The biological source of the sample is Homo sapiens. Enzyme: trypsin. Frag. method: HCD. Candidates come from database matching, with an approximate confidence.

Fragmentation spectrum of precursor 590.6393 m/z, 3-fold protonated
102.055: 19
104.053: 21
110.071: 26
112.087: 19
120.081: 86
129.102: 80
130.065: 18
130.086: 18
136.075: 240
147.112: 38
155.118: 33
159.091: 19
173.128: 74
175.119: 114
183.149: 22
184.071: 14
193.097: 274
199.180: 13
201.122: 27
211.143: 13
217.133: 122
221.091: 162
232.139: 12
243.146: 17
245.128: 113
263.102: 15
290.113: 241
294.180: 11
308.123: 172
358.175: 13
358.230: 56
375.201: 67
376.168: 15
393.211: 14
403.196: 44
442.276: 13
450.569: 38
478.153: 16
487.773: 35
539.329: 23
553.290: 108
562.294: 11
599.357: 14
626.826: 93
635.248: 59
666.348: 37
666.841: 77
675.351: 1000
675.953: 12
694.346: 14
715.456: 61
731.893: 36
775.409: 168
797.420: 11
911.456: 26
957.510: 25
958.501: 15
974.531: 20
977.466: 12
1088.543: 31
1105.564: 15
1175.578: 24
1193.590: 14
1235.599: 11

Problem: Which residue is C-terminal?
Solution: That is arginine (R).

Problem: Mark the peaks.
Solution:
* 104.05 = M immonium
* 112.09 = R-17 immonium
* 120.08 = F immonium
* 136.08 = Y immonium
* 173.13 = internal SI-28
* 175.12 = y1
* 183.15 = internal IP-28
* 193.10 = a2
* 201.12 = internal SI
* 211.14 = internal IP
* 217.13 = internal PF-28
* 221.09 = b2
* 245.13 = internal PF
* 290.11 = b3-18
* 308.12 = b3
* 358.23 = y6^2
* 376.17 = internal PFM
* 403.20 = b4-18
* 442.28 = internal SVVR
* 487.77 = y9^2
* 553.29 = y10^2
* 599.36 = y5-17
* 626.83 = y11^2
* 635.25 = internal PFMGSD
* 666.35 = y12-18^2
* 666.84 = y12-17^2
* 675.35 = y12^2
* 715.46 = y6
* 731.89 = y13^2
* 775.41 = y14^2
* 957.51 = y9-17
* 974.53 = y9
* 1088.54 = y10-17
* 1105.56 = y10

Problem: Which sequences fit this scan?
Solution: GYSIPFMGSDVSVVRR (prob. 99%)